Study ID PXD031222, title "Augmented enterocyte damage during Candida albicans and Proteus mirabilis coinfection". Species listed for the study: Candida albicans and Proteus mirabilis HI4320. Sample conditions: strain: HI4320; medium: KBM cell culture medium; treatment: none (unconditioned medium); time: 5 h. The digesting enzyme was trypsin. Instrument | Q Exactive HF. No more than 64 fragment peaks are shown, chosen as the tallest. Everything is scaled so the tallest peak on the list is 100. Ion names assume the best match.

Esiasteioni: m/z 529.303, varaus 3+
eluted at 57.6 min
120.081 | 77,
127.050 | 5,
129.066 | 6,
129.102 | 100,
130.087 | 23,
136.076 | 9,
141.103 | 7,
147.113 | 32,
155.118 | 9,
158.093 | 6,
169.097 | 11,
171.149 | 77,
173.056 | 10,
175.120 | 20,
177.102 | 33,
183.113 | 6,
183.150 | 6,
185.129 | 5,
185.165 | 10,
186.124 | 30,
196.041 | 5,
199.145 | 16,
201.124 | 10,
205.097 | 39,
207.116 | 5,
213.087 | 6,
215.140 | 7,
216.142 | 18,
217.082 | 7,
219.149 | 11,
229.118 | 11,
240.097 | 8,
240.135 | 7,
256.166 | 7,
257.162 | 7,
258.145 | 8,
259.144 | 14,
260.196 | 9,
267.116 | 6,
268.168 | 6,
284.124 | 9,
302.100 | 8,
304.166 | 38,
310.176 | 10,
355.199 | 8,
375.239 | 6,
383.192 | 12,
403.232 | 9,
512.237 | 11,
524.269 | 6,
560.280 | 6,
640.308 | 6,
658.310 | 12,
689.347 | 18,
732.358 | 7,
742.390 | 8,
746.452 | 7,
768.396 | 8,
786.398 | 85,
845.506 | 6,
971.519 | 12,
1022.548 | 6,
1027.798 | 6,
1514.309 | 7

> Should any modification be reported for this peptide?
None.

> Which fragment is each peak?
120.081: imm. F
129.102: y(1)-H2O+
130.087: y(1)-NH3+
147.113: y(1)+
171.149: a(2)+
199.145: b(2)+
256.166: b(3)+
257.162: y(2)-H2O+
258.145: y(2)-NH3+
304.166: internal VGF
375.239: a(4)+
383.192: internal PPTS
403.232: b(4)+
512.237: internal PPTSE
689.347: y(6)+
768.396: y(7)-H2O+
786.398: y(7)+
971.519: y(9)+

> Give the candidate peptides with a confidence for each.
VVGFVLGKPPTSEQK
Confidence in the match: high, 99%
Also possible: none found

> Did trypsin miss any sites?
Zero.

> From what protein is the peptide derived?
Peptidyl-tRNA hydrolase (pth, B4EVR1, Proteus mirabilis), residues 147 to 161.

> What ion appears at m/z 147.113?
m/z 147.113 is assigned as y(1)+, that is, the last residue (K), charge 1+.